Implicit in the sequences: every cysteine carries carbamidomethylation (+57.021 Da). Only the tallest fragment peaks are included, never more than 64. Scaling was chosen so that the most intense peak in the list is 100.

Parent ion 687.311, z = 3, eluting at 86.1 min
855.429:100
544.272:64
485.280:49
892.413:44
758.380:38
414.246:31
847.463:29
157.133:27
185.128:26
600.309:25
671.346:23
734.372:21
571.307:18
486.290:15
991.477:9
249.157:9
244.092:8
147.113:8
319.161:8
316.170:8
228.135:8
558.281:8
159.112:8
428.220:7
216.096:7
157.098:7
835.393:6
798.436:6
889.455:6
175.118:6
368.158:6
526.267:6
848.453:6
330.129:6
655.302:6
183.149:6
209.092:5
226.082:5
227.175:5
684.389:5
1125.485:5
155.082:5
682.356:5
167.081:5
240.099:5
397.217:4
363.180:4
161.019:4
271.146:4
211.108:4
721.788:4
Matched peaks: 147.113 [y1] | 319.161 [y3] | 544.272 [y5] | 835.393 [y7] | 892.413 [y8] | 991.477 [y9] | 185.128 [b2] | 316.170 [b3] | 526.267 [y5-H2O] | 655.302 [y6-NH3] | 157.133 [a2]
ID: ALMMESGTTM[+15.9949]VGYQPQGDK
Estimated confidence: 0.50
Alternatives: ALMM[+15.9949]ESGTTMVGYQPQGDK (0.35)
Same sequence; the site is what is uncertain.
Species: Mus musculus

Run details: Organism(s): Mus musculus. Sample conditions: material: whole brain lysate immunoprecipitate; treatment: control IgG IP; extract: gel plug in-gel tryptic digest. Proteins were digested with trypsin. These are HCD spectra acquired on Q Exactive Plus.